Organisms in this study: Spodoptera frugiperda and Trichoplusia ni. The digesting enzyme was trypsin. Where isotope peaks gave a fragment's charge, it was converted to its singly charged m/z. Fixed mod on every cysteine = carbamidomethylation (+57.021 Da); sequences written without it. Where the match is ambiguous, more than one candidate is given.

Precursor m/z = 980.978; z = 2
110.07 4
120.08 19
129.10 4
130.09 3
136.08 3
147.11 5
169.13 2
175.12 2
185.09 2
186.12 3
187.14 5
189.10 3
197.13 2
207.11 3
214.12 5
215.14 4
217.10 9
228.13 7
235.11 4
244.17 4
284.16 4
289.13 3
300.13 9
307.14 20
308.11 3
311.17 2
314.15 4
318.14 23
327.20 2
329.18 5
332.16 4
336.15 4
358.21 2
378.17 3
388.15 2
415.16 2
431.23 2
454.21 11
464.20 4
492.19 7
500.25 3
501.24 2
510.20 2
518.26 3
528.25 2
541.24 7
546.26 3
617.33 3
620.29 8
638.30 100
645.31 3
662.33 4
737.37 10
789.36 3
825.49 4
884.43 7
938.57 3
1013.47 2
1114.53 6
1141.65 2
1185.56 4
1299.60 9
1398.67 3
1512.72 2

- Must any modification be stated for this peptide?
  No modifications to list.

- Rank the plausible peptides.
  #1 FSTLNVNATEFVPSFCK | firm, 99%

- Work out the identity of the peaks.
  147.11 = y1, 307.14 = y2, 454.21 = y3, 541.24 = y4, 638.30 = y5, 737.37 = y6, 884.43 = y7, 1013.47 = y8, 1114.53 = y9, 1185.56 = y10, 1299.60 = y11, 1398.67 = y12, 1512.72 = y13, 235.11 = b2, 336.15 = b3, 129.10 = y1-H2O, 130.09 = y1-NH3, 289.13 = y2-H2O, 620.29 = y5-H2O, 217.10 = b2-H2O, 318.14 = b3-H2O, 431.23 = b4-H2O, 546.26 = b5-NH3, 207.11 = a2, 169.13 = int(VP-CO), 185.09 = int(PS), 186.12 = int(NV-CO), 187.14 = int(TL-CO), 197.13 = int(VP), 214.12 = int(NV), 215.14 = int(TL), 228.13 = int(LN), 284.16 = int(VPS), 308.11 = int(FC), 311.17 = int(TLN-H2O), 314.15 = int(PSF-H2O), 327.20 = int(LNV), 329.18 = int(TLN), 332.16 = int(PSF), 378.17 = int(TEF), 492.19 = int(PSFC), 120.08 = F immonium